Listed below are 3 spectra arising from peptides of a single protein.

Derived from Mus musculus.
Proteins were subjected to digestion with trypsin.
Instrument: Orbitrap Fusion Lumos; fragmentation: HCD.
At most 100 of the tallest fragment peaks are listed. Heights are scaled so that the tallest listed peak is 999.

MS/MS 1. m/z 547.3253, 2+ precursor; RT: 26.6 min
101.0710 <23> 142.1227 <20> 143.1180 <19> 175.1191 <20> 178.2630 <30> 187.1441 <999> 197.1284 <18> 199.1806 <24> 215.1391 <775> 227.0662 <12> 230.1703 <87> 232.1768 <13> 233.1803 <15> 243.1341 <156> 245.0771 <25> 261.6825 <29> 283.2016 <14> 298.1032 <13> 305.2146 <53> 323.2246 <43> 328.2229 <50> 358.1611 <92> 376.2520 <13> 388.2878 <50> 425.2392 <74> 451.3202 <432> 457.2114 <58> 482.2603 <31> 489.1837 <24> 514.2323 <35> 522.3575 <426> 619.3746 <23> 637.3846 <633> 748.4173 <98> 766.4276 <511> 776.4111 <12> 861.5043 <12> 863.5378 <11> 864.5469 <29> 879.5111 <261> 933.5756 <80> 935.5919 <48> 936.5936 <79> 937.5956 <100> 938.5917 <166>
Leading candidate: TIIEDAK[+304.2071]
Conf.: 0.99
Identified fragments: y1+ 451.3202, y2+ 522.3575, y3+ 637.3846, y4+ 766.4276, y5+ 879.5111, b2+ 215.1391, b3+ 328.2229, y3-H2O+ 619.3746, y4-H2O+ 748.4173, y5-H2O+ 861.5043, b2-H2O+ 197.1284, a2+ 187.1441, int(ED-H2O) 227.0662, int(IE) 243.1341, int(ED) 245.0771, int(IED) 358.1611, whole tag 305.2146

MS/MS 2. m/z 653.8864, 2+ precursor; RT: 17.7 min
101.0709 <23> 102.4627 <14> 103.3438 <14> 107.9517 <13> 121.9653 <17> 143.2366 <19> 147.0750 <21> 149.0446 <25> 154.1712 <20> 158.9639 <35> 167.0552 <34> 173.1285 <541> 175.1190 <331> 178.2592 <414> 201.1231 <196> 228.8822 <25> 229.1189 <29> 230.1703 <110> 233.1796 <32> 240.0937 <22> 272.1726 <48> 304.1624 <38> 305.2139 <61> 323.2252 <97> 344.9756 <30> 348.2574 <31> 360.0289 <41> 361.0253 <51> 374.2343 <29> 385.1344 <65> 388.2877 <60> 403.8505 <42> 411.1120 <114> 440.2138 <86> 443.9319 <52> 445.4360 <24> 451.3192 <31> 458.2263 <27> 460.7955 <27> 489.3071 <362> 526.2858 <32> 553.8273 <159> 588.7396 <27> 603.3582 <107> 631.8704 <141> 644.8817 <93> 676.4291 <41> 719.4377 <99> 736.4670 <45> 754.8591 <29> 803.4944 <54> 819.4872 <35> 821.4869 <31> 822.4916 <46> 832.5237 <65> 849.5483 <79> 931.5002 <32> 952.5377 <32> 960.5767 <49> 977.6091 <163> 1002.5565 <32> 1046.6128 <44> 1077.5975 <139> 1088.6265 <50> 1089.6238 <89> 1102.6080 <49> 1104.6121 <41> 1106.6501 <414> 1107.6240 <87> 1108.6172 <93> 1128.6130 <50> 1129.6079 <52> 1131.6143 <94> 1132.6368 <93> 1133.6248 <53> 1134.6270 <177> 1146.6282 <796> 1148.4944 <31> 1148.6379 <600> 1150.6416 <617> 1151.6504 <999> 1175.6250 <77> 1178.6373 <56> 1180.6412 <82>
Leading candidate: TVEGALK[+304.2071]ER
Conf.: 0.99
Identified fragments: y1+ 175.1190, y2+ 304.1624, y3+ 736.4670, y4+ 849.5483, y5++ 460.7955, y6+ 977.6091, y6++ 489.3071, y7+ 1106.6501, y7++ 553.8273, y8++ 603.3582, b2+ 201.1231, b5+ 458.2263, y3-NH3+ 719.4377, y4-NH3+ 832.5237, y6-NH3+ 960.5767, y7-H2O+ 1088.6265, y7-NH3+ 1089.6238, b5-H2O+ 440.2138, a2+ 173.1285, parent-H2O++ 644.8817, whole tag 305.2139

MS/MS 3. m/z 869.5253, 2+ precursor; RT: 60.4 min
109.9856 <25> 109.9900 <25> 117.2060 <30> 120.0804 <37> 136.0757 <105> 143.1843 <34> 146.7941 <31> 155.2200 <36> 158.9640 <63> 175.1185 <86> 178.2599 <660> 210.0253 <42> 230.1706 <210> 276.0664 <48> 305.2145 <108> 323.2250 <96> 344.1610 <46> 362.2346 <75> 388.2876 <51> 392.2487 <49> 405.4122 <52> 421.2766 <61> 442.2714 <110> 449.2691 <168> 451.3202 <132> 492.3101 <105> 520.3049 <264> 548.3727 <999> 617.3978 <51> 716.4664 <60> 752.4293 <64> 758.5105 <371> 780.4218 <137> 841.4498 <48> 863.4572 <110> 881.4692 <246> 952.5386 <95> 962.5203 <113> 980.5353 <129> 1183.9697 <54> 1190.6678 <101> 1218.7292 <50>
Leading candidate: [+304.2071]-GSAPYTVPLPK[+304.2071]
Conf.: 0.99
Identified fragments: y1+ 451.3202, y2+ 548.3727, y4+ 758.5105, b1+ 362.2346, b2+ 449.2691, b3+ 520.3049, b5+ 780.4218, b6+ 881.4692, b7+ 980.5353, b9+ 1190.6678, b6-H2O+ 863.4572, b7-H2O+ 962.5203, a2+ 421.2766, a3+ 492.3101, a5+ 752.4293, a7+ 952.5386, immonium Y 136.0757, whole tag 305.2145

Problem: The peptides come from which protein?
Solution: MICOS complex subunit Mic60 (Immt, Q8CAQ8).

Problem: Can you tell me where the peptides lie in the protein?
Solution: GSAPYTVPLPK (91-101), TVEGALKER (275-283), TIIEDAK (306-312).

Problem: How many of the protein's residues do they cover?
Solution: In residues: 27 of 757, or 4%.